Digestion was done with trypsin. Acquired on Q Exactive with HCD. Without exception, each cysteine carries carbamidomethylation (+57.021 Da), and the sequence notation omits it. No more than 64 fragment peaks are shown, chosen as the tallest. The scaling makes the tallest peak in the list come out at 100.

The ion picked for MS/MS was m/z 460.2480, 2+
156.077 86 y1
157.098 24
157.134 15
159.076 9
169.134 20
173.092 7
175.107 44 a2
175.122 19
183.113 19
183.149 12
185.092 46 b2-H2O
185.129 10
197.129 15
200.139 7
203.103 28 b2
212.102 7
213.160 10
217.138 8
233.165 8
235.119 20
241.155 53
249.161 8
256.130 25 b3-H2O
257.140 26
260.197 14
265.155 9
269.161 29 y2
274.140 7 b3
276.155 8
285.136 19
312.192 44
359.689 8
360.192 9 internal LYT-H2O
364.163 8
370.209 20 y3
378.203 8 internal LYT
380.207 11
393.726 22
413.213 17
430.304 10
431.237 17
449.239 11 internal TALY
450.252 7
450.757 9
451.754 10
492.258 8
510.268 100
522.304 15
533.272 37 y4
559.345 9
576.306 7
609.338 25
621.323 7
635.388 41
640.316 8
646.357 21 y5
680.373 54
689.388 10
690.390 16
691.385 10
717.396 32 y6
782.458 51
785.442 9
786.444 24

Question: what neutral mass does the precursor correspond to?
The value is 918.481 Da, the product of (m/z − 1.00728) and 2.

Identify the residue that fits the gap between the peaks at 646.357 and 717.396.
The match is alanine (A): gap 71.039, residue mass 71.037.

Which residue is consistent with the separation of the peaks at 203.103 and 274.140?
Here the gap is 71.037, a match for alanine (A) with its residue mass of 71.037.

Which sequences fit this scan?
TTALYTLH (very strong)

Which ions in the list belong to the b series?
b2 and b3.

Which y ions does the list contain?
y1, y2, y3, y4, y5 and y6.